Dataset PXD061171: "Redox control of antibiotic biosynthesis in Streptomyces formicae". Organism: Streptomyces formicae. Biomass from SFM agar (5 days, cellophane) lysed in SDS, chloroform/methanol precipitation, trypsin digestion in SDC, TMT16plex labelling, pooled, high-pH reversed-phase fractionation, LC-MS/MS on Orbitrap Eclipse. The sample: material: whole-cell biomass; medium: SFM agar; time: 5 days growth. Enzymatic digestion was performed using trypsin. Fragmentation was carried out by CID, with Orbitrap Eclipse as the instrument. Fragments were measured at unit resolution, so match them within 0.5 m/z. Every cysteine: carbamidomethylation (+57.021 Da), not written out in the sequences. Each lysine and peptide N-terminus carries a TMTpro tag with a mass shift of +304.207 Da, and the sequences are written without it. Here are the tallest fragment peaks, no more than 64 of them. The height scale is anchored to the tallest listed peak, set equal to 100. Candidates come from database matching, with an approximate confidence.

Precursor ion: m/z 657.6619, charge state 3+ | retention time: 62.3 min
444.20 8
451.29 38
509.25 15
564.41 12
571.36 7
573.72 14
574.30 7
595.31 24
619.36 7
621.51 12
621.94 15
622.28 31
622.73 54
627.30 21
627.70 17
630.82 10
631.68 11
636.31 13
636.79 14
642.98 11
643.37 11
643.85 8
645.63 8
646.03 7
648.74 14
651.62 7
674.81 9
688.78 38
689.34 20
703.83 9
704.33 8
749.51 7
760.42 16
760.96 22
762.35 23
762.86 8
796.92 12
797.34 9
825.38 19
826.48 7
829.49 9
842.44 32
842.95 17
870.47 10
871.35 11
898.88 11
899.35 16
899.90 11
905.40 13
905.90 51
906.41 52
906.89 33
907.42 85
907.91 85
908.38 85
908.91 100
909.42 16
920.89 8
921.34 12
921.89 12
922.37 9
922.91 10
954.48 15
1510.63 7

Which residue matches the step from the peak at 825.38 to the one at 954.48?
Difference 129.10, in line with glutamate (E) (residue mass 129.04).

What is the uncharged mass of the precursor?
M = (m/z − 1.00728) × 3 = 1969.964 Da.

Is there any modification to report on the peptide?
Modifications to report: none.

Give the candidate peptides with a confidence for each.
{"RPLGCEETEFCIR": "confident, 99%"}

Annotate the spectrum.
mz,ion
622.73,y9 2+
688.78,b9 2+
842.44,b11 2+
595.31,y4
762.35,b10 2+
825.38,y6
899.35,b12 2+
509.25,b6 2+
954.48,y7
573.72,b7 2+
643.37,a3
870.47,b5-H2O
826.48,y6 iso1
651.62,precursor-H2O 3+
1510.63,y12